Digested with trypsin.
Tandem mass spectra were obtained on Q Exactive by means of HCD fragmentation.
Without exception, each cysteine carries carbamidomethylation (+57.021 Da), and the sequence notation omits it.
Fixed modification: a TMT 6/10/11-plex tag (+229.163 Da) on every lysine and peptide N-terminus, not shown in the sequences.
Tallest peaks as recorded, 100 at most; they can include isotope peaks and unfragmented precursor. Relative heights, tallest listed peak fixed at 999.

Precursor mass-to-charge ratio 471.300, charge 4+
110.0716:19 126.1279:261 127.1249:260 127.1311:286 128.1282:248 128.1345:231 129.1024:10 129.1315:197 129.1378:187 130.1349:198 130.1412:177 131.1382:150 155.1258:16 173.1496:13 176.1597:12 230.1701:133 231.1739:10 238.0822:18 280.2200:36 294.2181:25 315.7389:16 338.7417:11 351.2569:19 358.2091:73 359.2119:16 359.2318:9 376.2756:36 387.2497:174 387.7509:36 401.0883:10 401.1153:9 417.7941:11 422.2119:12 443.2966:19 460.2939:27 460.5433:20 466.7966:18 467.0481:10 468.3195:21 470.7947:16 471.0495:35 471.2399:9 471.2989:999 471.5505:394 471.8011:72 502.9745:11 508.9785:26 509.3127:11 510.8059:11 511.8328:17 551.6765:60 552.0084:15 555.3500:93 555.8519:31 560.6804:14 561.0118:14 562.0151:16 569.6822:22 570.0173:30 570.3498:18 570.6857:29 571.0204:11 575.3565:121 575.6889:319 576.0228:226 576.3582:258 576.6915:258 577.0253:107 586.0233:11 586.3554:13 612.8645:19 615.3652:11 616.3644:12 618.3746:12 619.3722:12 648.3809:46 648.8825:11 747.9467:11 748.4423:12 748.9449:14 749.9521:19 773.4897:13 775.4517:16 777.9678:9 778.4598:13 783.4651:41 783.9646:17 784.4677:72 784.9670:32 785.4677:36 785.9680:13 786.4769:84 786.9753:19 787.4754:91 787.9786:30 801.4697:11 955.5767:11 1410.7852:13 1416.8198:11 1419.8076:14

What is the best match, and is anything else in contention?
KADSSTTKK [almost certain, 99%]

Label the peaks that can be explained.
y1 +K 376.28 | y3++ +TK 417.79 | y4++ +T 468.32 | y5++ +S 511.83 | y6++ +S 555.35 | y7++ +D 612.86 | y8++ +A 648.38 | b1++ +K 294.22 | b3 +AD 773.49 | b3++ 387.25 | b8+++ 502.97 | prec-H2O++++ 466.80 | prec-NH3++++ 467.05 | prec++++ 471.30 | tag ion 230.17 | reporter 126.13 | reporter 127.12 | reporter 127.13 | reporter 128.13 | reporter 128.13 | reporter 129.13 | reporter 129.14 | reporter 130.13 | reporter 130.14 | reporter 131.14 | tag ion M+1 231.17 | b3++ M+1 387.75 | prec++++ M+1 471.55 | prec++++ M+2 471.80 | y6++ M+1 555.85 | y8++ M+1 648.88

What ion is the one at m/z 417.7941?
The peak at m/z 417.7941 comes from y3++, that is, the last 3 residues (TKK), charge 2+.

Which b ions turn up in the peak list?
b1, b3 and b8.

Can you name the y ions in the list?
y1, y3, y4, y5, y6, y7 and y8.

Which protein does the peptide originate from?
Protein DEK (Dek, Q6AXS3), residues 287 to 295.